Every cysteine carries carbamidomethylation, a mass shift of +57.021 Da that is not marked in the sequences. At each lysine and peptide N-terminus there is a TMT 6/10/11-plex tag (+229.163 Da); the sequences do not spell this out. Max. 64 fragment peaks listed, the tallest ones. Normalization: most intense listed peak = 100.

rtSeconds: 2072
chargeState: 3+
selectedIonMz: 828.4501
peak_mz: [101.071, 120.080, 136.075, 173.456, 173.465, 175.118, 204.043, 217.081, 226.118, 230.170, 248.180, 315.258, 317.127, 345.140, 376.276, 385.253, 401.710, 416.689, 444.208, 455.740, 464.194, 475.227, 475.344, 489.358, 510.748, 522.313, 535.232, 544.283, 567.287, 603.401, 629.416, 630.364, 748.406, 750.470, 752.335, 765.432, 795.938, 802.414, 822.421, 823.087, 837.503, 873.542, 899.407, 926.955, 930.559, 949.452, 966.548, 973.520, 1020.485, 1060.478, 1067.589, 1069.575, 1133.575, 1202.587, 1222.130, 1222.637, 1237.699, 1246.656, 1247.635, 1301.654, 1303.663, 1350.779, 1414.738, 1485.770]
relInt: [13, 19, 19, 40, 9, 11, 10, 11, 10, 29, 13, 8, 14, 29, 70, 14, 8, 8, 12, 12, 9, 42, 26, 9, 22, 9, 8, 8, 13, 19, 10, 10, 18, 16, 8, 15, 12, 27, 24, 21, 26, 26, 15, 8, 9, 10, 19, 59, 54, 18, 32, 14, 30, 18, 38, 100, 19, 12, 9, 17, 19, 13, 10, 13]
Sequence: EGTIGDM[+15.9949]AILGITESFQVK
Certainty: 90%
Modifications: oxidation on M7
Chemical formula: C104[13C]8H185N23[15N]2O35S
Calculated mass: 2482.3395 Da
Matched intensity: 38%
Cleavages seen: 14 of 18
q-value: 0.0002
From protein: T-complex protein 1 subunit beta (CCT2, P78371)
Protein positions: 482-500
Taxon: Homo sapiens
Residues whose order the peaks leave open: E1-I4, G5-D6
Assigned peaks:
376.276: y(1)
1020.485: b(8)
1067.589: y(7)
1133.575: b(9)
230.170: cleaved tag
802.414: b(6)
475.344: y(2)
837.503: y(5)
603.401: y(3)
966.548: y(6)
120.080: immonium F
1237.699: y(9)
1303.663: b(11)
750.470: y(4)
1069.575: b(9)-CH4SO
101.071: immonium Q
1350.779: y(10)
1246.656: b(10)
949.452: b(7)
630.364: b(4)

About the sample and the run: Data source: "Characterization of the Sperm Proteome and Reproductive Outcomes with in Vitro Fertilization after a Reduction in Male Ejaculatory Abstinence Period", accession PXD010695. Taxon: Homo sapiens. Experimental condition: material: sperm from semen; clinical group: normal. The digesting enzyme was trypsin. Instrument = Orbitrap Fusion; fragmentation = HCD.